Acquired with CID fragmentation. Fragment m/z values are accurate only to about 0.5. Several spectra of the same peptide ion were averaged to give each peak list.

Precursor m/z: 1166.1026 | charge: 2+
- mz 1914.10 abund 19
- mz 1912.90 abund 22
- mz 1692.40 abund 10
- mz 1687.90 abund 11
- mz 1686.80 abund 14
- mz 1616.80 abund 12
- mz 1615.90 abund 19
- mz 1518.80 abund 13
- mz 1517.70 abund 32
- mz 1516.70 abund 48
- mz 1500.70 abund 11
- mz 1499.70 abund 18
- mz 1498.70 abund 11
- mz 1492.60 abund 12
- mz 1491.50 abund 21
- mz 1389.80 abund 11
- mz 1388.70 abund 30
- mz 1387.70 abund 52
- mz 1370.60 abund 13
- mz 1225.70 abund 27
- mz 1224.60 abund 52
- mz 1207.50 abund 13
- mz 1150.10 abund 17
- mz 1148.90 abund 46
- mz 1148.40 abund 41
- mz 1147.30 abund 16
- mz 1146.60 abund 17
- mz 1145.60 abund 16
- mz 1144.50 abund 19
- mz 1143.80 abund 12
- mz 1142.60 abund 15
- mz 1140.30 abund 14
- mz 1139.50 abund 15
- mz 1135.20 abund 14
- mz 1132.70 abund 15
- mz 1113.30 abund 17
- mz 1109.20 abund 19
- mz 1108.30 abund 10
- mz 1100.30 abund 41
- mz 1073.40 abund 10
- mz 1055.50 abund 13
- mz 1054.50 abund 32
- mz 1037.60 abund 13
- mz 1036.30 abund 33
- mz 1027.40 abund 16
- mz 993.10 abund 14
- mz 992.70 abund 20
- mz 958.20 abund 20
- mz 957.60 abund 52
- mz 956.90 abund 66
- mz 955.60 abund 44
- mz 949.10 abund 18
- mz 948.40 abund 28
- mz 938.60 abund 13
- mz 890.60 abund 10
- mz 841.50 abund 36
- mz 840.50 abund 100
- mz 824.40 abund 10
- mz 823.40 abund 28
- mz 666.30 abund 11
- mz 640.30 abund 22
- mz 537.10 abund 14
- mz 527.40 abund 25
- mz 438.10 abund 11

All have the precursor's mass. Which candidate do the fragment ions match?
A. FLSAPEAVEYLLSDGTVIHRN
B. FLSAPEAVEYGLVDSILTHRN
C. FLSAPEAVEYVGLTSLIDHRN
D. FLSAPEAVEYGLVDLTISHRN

B; FLSAPEAVEYGLVDSILTHRN.

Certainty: 99%
Marked peaks: 640.30 y5, 823.40 y7-NH3, 824.40 y7-NH3 iso1, 840.50 y7, 841.50 y7 iso1, 955.60 y8, 956.90 y17²⁺, 992.70 y18²⁺, 1036.30 y19²⁺, 1054.50 y9, 1055.50 y9 iso1, 1100.30 b20²⁺, 1224.60 y11, 1225.70 y11 iso1, 1387.70 y12, 1388.70 y12 iso1, 1498.70 y13-H2O, 1499.70 y13-NH3, 1500.70 y13-NH3 iso1, 1516.70 y13, 1517.70 y13 iso1, 1615.90 y14, 1616.80 y14 iso1, 1686.80 y15, 1687.90 y15 iso1, 1912.90 y17, 1914.10 y17 iso1